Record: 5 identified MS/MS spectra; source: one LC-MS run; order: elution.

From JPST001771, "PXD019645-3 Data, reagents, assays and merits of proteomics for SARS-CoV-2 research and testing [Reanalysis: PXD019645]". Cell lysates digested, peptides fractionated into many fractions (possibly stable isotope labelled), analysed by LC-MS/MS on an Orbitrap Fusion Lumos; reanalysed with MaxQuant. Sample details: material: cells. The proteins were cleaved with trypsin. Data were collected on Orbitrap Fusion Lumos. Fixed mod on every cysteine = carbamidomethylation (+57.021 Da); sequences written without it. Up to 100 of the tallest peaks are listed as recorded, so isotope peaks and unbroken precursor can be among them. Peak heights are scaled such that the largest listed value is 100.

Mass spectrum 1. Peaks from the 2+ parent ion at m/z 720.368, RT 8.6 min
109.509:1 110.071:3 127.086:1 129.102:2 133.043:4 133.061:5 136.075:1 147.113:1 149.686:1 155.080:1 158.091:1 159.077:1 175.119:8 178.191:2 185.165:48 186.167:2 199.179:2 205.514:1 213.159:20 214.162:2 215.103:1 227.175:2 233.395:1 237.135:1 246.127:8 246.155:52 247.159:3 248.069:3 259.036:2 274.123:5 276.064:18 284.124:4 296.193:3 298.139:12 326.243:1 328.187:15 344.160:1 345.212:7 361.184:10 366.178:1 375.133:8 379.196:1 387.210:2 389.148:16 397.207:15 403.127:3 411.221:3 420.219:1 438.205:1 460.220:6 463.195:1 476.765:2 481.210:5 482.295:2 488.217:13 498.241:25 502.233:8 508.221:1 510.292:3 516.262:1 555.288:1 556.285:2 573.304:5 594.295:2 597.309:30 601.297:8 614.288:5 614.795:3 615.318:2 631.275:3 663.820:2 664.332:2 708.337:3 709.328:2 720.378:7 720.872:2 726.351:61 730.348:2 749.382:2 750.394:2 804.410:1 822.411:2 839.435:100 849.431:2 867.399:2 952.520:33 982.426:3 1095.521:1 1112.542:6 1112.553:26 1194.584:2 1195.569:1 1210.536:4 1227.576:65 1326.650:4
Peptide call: LVDCIIEVHDAR, very strong, 99%
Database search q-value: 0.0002
Explained peaks: 175.119 -> y1; 246.155 -> y2; 361.184 -> y3; 498.241 -> y4; 597.309 -> y5; 726.351 -> y6; 839.435 -> y7; 420.219 -> y7 2+; 952.520 -> y8; 476.765 -> y8 2+; 1112.553 -> y9; 1227.576 -> y10; 614.288 -> y10 2+; 1326.650 -> y11; 663.820 -> y11 2+; 213.159 -> b2; 328.187 -> b3; 488.217 -> b4; 601.297 -> b5; 1194.584 -> b10; 158.091 -> y1-NH3; 344.160 -> y3-NH3; 481.210 -> y4-NH3; 708.337 -> y6-H2O; 709.328 -> y6-NH3; 822.411 -> y7-NH3; 411.221 -> y7-H2O 2+; 1095.521 -> y9-NH3; 1210.536 -> y10-NH3; 185.165 -> a2; 460.220 -> a4; 573.304 -> a5; 199.179 -> internal II-CO; 215.103 -> internal VD; 227.175 -> internal II; 237.135 -> internal VH; 246.127 -> internal CI-CO; 248.069 -> internal DC-CO; 274.123 -> internal CI; 276.064 -> internal DC; 366.178 -> internal EVH; 375.133 -> internal VDC; 389.148 -> internal DCI; 502.233 -> internal DCII; 110.071 -> immonium H; 133.043 -> immonium C(cam); 186.167 -> a2 isotope; 214.162 -> b2 isotope; 247.159 -> y2 isotope; 614.795 -> y10 2+ isotope

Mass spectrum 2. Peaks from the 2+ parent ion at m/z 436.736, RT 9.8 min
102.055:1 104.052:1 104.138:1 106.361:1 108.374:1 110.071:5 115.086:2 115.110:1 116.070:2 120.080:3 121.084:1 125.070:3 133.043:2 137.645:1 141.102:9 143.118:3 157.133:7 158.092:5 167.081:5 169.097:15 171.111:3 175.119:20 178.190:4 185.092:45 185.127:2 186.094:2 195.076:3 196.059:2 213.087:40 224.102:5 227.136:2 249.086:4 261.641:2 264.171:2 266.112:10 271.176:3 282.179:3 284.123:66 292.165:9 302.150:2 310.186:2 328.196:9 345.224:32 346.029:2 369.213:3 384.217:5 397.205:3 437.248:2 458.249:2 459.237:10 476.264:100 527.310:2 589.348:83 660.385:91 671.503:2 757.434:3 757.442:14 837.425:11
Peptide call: DPAIMGLR, very strong, 99%
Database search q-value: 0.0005
Explained peaks: 175.119 -> y1; 345.224 -> y3; 476.264 -> y4; 589.348 -> y5; 660.385 -> y6; 757.442 -> y7; 213.087 -> b2; 284.123 -> b3; 397.205 -> b4; 158.092 -> y1-NH3; 271.176 -> y2-NH3; 328.196 -> y3-NH3; 459.237 -> y4-NH3; 195.076 -> b2-H2O; 266.112 -> b3-H2O; 185.092 -> a2; 369.213 -> a4; 141.102 -> internal PA-CO; 143.118 -> internal GL-CO; 157.133 -> internal AI-CO; 169.097 -> internal PA; 171.111 -> internal GL; 185.127 -> internal AI; 282.179 -> internal PAI; 302.150 -> internal IMG; 104.052 -> immonium M; 186.094 -> a2 isotope

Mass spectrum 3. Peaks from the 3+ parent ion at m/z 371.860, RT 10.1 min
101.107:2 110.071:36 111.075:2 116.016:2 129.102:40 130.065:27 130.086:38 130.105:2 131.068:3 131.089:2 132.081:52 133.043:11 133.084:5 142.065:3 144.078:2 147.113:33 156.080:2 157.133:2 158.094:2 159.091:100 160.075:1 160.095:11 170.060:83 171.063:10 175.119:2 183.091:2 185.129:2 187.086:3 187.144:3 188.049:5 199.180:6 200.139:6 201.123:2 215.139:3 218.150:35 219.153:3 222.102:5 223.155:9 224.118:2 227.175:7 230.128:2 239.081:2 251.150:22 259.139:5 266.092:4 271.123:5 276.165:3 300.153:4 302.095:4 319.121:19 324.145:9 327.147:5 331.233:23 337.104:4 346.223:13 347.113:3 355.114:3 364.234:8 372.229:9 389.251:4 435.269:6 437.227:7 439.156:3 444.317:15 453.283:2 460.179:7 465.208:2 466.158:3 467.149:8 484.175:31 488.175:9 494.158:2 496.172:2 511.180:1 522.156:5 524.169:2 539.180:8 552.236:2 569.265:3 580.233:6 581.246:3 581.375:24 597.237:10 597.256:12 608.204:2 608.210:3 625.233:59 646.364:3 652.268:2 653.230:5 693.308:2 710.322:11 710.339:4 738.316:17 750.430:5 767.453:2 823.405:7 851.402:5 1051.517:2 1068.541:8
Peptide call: WCWHLLAK, very strong, 99%
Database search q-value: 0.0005
Explained peaks: 147.113 -> y1; 218.150 -> y2; 331.233 -> y3; 444.317 -> y4; 581.375 -> y5; 767.453 -> y6; 347.113 -> b2; 129.102 -> y1-H2O; 130.086 -> y1-NH3; 200.139 -> y2-H2O; 201.123 -> y2-NH3; 750.430 -> y6-NH3; 319.121 -> a2; 364.234 -> internal HLL; 435.269 -> internal HLLA; 437.227 -> internal WHL; 484.175 -> internal CWH; 597.256 -> internal CWHL; 101.107 -> immonium K; 110.071 -> immonium H; 133.043 -> immonium C(cam); 159.091 -> immonium W; 111.075 -> immonium H isotope; 130.105 -> y1-H2O isotope; 131.089 -> y1-NH3 isotope; 160.095 -> immonium W isotope; 219.153 -> y2 isotope

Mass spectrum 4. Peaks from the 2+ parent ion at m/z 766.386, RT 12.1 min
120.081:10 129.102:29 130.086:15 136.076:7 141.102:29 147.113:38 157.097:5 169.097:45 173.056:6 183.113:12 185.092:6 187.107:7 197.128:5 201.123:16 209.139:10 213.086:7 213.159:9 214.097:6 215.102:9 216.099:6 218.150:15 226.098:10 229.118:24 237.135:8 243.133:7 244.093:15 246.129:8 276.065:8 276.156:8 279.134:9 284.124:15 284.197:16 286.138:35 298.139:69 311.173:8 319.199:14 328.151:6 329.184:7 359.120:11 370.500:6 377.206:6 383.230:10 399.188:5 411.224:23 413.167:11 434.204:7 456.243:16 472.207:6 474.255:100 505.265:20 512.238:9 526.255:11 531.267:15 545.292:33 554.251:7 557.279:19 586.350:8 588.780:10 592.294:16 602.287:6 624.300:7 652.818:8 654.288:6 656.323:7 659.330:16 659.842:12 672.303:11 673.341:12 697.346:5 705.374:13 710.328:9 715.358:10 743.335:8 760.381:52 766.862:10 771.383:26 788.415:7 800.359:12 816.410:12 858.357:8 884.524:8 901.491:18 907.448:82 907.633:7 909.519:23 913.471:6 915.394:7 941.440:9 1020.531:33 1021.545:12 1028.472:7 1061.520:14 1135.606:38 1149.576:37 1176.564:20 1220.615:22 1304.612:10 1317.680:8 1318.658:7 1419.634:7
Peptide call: VDPAELFSQAPTEK, very strong, 99%
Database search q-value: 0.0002
Explained peaks: 147.113 -> y1; 276.156 -> y2; 377.206 -> y3; 474.255 -> y4; 545.292 -> y5; 760.381 -> y7; 907.448 -> y8; 1020.531 -> y9; 1149.576 -> y10; 1220.615 -> y11; 1317.680 -> y12; 659.330 -> y12 2+; 215.102 -> b2; 512.238 -> b5; 129.102 -> y1-H2O; 130.086 -> y1-NH3; 456.243 -> y4-H2O; 656.323 -> y6-NH3; 187.107 -> a2; 284.124 -> internal DPA; 298.139 -> internal PAE; 328.151 -> internal PTE; 399.188 -> internal APTE; 411.224 -> internal PAEL; 413.167 -> internal DPAE; 434.204 -> internal FSQA; 120.081 -> immonium F

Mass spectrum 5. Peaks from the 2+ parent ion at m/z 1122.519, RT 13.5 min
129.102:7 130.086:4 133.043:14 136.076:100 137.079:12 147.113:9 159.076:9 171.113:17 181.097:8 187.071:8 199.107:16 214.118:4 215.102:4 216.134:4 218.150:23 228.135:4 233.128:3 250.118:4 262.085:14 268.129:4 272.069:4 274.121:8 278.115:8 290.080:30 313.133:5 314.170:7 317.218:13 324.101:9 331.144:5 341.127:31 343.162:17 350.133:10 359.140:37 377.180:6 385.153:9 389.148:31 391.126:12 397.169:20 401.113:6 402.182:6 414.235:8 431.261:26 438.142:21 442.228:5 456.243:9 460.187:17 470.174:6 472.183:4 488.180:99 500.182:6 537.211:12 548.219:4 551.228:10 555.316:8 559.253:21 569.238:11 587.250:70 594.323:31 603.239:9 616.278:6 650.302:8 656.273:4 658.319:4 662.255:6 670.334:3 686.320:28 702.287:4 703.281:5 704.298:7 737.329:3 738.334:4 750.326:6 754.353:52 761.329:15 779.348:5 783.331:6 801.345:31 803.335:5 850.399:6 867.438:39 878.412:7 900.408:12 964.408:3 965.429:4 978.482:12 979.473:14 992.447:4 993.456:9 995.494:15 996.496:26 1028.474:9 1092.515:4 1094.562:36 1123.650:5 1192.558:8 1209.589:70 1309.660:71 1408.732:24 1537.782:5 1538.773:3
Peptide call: DAYPTCEVVDVQLCYNVAK, very strong, 99%
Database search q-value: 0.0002
Explained peaks: 147.113 -> y1; 218.150 -> y2; 317.218 -> y3; 431.261 -> y4; 594.323 -> y5; 754.353 -> y6; 867.438 -> y7; 995.494 -> y8; 1094.562 -> y9; 1209.589 -> y10; 187.071 -> b2; 350.133 -> b3; 129.102 -> y1-H2O; 130.086 -> y1-NH3; 414.235 -> y4-NH3; 737.329 -> y6-NH3; 1192.558 -> y10-NH3; 159.076 -> a2; 314.170 -> internal VVD; 341.127 -> internal PTC-H2O; 343.162 -> internal DVQ; 359.140 -> internal PTC; 377.180 -> internal YNV; 389.148 -> internal CEV; 391.126 -> internal TCE; 402.182 -> internal QLC; 438.142 -> internal CYN; 442.228 -> internal VDVQ; 456.243 -> internal DVQL; 488.180 -> internal PTCE; 537.211 -> internal CYNV; 551.228 -> internal LCYN; 587.250 -> internal PTCEV; 686.320 -> internal PTCEVV; 133.043 -> immonium C(cam); 136.076 -> immonium Y; 137.079 -> immonium Y isotope